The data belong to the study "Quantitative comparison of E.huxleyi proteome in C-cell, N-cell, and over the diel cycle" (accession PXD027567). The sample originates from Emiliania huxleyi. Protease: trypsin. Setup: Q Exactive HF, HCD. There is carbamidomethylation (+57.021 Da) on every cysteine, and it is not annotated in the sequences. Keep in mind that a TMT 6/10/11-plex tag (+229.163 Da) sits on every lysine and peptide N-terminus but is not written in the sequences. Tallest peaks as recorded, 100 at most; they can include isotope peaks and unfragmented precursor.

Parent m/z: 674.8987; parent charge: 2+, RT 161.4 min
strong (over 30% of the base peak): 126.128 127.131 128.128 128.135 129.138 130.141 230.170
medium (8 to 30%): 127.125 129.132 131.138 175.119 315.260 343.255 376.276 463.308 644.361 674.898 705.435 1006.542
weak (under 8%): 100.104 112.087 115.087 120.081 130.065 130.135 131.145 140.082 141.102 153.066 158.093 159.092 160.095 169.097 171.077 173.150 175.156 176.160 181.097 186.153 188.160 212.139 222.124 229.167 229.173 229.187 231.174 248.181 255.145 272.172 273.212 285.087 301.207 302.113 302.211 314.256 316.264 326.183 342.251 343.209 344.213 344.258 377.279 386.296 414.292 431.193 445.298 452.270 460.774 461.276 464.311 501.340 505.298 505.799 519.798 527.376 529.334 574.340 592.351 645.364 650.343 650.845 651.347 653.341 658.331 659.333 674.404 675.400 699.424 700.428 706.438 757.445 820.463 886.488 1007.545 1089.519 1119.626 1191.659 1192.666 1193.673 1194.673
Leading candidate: IWDLESK
Probability correct: 0.99
Calculated mass: 1347.7804 Da; Matched intensity: 78%; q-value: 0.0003; Measured neutral mass: 1347.783 Da
Explained peaks: tag reporter = 126.128, tag reporter = 127.125, tag reporter = 127.131, tag reporter = 128.128, tag reporter = 128.135, tag reporter = 129.132, tag reporter = 129.138, tag reporter = 130.135, tag reporter = 130.141, tag reporter = 131.138, tag reporter = 131.145, immonium W = 159.092, immonium W isotope = 160.095, whole tag = 230.170, whole tag isotope = 231.174, a1 = 315.260, a1 isotope = 316.264, b1 = 343.255, b1 isotope = 344.258, y1 = 376.276, y1 isotope = 377.279, y2-H2O = 445.298, y2 = 463.308, y2 isotope = 464.311, a2 = 501.340, b2 = 529.334, y3-H2O = 574.340, y3 = 592.351, b3 = 644.361, b3 isotope = 645.364, precursor++ = 674.898, precursor++ isotope = 675.400, y4 = 705.435, y4 isotope = 706.438, b4 = 757.445, y5 = 820.463, b5 = 886.488, y6 = 1006.542, y6 isotope = 1007.545